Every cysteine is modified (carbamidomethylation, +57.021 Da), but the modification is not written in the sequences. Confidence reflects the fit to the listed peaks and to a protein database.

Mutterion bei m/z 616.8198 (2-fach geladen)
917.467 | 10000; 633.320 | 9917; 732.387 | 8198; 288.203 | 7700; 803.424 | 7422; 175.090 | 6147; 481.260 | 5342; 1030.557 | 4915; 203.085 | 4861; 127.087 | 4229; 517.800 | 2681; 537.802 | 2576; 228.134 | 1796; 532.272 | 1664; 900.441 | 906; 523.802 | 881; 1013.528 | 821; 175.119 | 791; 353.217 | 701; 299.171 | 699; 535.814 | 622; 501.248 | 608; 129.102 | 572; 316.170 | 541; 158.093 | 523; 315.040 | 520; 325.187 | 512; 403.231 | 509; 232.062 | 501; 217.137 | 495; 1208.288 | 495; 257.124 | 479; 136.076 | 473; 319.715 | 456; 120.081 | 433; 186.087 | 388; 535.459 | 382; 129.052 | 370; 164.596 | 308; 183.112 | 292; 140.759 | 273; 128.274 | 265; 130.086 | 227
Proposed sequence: AMLNAVTEDLR
ID confidence: firm, 99%
PTMs: none; Theoretical neutral mass: 1231.6231 Da; Mass error: +1.6 ppm; Matched intensity: 74%; Backbone bonds with an ion: 9 of 10; Protein match: Scavenger receptor class A member 5 (SCARA5, Q6ZMJ2); Protein positions: 278-288; Observed mass: 1231.625 Da; Residues the ladder does not order: A1-M2
Peak annotations: 158.093: y1-NH3, 175.090: a2, 175.119: y1, 186.087: internal NA, 203.085: b2, 228.134: internal LN, 288.203: y2, 299.171: internal LNA, 316.170: b3, 403.231: y3, 501.248: b5, 532.272: y4, 633.320: y5, 732.387: y6, 803.424: y7, 900.441: y8-NH3, 917.467: y8, 1013.528: y9-NH3, 1030.557: y9

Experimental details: Taxon: Homo sapiens. Fragmented by HCD.